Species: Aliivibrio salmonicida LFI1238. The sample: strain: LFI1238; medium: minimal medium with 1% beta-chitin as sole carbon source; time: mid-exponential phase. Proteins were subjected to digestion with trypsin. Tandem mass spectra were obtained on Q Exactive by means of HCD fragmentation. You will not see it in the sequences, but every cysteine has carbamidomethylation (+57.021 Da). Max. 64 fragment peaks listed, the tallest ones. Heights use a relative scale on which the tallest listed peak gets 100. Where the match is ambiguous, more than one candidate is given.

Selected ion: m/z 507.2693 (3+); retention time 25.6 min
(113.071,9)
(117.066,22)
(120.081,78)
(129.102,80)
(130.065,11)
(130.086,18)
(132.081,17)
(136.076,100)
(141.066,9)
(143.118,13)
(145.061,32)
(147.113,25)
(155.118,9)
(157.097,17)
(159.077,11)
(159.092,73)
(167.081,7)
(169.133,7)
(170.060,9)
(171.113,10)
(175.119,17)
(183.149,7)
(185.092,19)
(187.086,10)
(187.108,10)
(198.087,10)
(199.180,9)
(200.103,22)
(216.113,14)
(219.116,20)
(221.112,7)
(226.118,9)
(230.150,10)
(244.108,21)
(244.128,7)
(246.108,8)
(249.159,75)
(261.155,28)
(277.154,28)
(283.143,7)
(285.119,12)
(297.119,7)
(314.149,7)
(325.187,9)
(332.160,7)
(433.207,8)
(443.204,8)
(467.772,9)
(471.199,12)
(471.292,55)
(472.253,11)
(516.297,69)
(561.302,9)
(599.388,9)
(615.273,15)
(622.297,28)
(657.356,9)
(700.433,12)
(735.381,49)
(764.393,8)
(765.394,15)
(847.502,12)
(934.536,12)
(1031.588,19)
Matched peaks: y1+ +K = 147.113, y2+ +N = 261.155, y4+ +PI = 471.292, y5+ +K = 599.388, y6+ +T = 700.433, y7+ +F = 847.502, y8+ +S = 934.536, y8++ = 467.772, y9+ +P = 1031.588, y9++ = 516.297, b2+ +SG = 145.061, b3+ +T = 246.108, y1-H2O+ = 129.102, y1-NH3+ = 130.086, y2-NH3+ = 244.128, b4-H2O+ = 285.119, b5-H2O+ = 471.199, a2+ = 117.066, internal PSF-H2O = 314.149, internal PIN = 325.187, internal PSF = 332.160, internal PSFT = 433.207, internal PSFTK = 561.302, Imm-F = 120.081, Imm-W = 159.092
Sequence: SGTGWPSFTKPINK (confident, 99%)
PTMs: none
Formula: C70H106N18O20
Mass error: +2.0 ppm
Intensity explained: 48%